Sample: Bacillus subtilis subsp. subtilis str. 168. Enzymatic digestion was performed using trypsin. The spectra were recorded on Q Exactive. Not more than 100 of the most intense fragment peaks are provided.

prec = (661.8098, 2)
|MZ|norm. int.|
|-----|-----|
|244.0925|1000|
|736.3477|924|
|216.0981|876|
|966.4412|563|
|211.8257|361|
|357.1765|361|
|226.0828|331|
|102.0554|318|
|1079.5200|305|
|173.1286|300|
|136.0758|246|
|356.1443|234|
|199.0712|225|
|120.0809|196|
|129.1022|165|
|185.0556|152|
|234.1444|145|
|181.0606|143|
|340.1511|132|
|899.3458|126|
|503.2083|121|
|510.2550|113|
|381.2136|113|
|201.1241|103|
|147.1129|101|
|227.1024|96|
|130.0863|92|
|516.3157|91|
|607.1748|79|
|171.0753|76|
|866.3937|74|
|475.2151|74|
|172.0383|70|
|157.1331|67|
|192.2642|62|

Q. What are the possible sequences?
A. NELTEPEEFSK
How sure: 99%

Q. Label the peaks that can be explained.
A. 102.0554 (imm(E)); 120.0809 (imm(F)); 129.1022 (y_1-H2O); 130.0863 (y_1-NH3); 147.1129 (y_1); 216.0981 (a_2); 226.0828 (b_2-H2O); 227.1024 (internal EP); 234.1444 (y_2); 244.0925 (b_2); 340.1511 (b_3-NH3); 356.1443 (internal EPE); 357.1765 (b_3); 381.2136 (y_3); 475.2151 (y_8-NH3^2+); 510.2550 (y_4); 736.3477 (y_6); 966.4412 (y_8); 1079.5200 (y_9)

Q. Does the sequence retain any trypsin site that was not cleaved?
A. The peptide contains none.

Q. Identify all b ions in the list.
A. b2 and b3.

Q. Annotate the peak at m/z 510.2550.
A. The ion y_4 gives the peak at m/z 510.2550; it corresponds to the last 4 residues (EFSK), charge 1+.

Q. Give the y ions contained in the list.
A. y1, y2, y3, y4, y6, y8 and y9.